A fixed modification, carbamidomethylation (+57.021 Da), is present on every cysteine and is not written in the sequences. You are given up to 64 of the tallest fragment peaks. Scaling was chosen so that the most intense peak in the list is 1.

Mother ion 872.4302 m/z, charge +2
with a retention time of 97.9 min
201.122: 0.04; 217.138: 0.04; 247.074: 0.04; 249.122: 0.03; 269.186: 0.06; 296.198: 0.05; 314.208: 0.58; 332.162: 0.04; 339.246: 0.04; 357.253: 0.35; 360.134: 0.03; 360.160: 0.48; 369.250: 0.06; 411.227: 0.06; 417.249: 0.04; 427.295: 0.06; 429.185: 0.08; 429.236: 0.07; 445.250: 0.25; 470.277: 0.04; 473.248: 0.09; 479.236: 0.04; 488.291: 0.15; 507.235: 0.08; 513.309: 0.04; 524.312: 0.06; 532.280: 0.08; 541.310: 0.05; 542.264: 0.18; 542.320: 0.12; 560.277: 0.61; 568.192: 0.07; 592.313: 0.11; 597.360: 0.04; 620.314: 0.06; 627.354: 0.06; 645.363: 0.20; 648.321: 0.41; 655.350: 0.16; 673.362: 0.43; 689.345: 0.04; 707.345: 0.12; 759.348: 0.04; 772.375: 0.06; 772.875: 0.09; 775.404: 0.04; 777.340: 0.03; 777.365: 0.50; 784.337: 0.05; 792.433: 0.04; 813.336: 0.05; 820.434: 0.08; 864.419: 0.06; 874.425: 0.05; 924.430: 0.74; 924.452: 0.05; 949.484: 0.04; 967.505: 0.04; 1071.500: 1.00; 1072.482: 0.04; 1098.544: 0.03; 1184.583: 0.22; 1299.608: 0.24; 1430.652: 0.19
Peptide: SLLMDIFFECMPIK
Confidence: almost certain
Chemical formula: C80H126N16O21S3; Theoretical neutral mass: 1742.8446 Da; Precursor error: +0.7 ppm; Explained intensity: 79%; Bonds covered: 10 of 13; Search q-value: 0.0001; Protein match: AFG1-like ATPase (BJG266_LOCUS31823, A0A815D5B5); Residues: 122-135; Neutral mass: 1742.846 Da; Residues the ladder does not order: S1-L2, P12-K14
Peak assignments: b2 201.122, internal MD 247.074, b3-H2O 296.198, b3 314.208, y3 357.253, internal LMD 360.160, b4 445.250, y4-H2O 470.277, y4 488.291, a5 532.280, b5-H2O 542.264, b5 560.277, internal FECM 568.192, a6 645.363, y5 648.321, b6-H2O 655.350, b6 673.362, y6-H2O 759.348, y12++ 772.375, y12++ isotope 772.875, y6 777.365, a7 792.433, b7 820.434, y7 924.430, b8-H2O 949.484, b8 967.505, y8 1071.500, y9 1184.583, y10 1299.608, y11 1430.652

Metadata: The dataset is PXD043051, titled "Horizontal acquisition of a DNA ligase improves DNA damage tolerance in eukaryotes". This sample is of Adineta vaga origin. Cleaved with trypsin. Data were collected on timsTOF Pro.